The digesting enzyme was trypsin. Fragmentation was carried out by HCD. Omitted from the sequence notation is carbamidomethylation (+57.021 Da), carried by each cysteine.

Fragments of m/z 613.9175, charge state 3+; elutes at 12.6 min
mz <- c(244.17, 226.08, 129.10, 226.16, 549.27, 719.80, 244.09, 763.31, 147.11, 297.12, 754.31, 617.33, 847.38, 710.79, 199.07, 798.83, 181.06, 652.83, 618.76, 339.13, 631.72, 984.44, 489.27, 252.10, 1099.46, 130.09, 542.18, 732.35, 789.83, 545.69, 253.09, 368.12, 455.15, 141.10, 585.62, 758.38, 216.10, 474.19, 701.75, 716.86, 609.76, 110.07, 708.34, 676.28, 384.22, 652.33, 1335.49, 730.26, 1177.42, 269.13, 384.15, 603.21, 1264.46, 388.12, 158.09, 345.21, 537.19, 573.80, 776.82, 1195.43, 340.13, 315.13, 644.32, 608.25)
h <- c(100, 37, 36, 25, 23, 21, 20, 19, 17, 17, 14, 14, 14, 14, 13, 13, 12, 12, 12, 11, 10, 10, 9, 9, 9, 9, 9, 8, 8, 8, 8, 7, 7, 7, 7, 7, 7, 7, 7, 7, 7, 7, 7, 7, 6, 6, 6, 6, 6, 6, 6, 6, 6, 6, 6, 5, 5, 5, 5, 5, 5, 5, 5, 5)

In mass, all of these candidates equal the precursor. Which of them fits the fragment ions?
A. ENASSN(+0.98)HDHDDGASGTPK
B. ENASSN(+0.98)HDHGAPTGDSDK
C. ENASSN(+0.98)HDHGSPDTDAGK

A, ENASSN(+0.98)HDHDDGASGTPK. Count of matched b and y ions: 16 for A, 11 for B and 11 for C.

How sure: very high, 99%
Peak annotations: 110.07 [immonium H]; 129.10 [y1-H2O]; 130.09 [y1-NH3]; 147.11 [y1]; 216.10 [a2]; 226.08 [b2-H2O]; 226.16 [y2-H2O]; 244.09 [b2]; 244.17 [y2]; 253.09 [internal N(+0.98)H]; 297.12 [b3-H2O]; 315.13 [b3]; 340.13 [internal SN(+0.98)H]; 345.21 [y3]; 368.12 [internal N(+0.98)HD]; 384.15 [b4-H2O]; 384.22 [y4-H2O]; 455.15 [internal SN(+0.98)HD]; 489.27 [y5]; 545.69 [b10-H2O 2+]; 603.21 [b11-H2O 2+]; 608.25 [prec-NH3 3+]; 609.76 [y12-H2O 2+]; 617.33 [y7]; 618.76 [y12 2+]; 631.72 [b12-H2O 2+]; 676.28 [y13 2+]; 710.79 [y14-H2O 2+]; 719.80 [y14 2+]; 732.35 [y8]; 754.31 [y15-H2O 2+]; 763.31 [y15 2+]; 789.83 [y16-H2O 2+]; 798.83 [y16 2+]; 847.38 [y9]; 984.44 [y10]; 1099.46 [y11]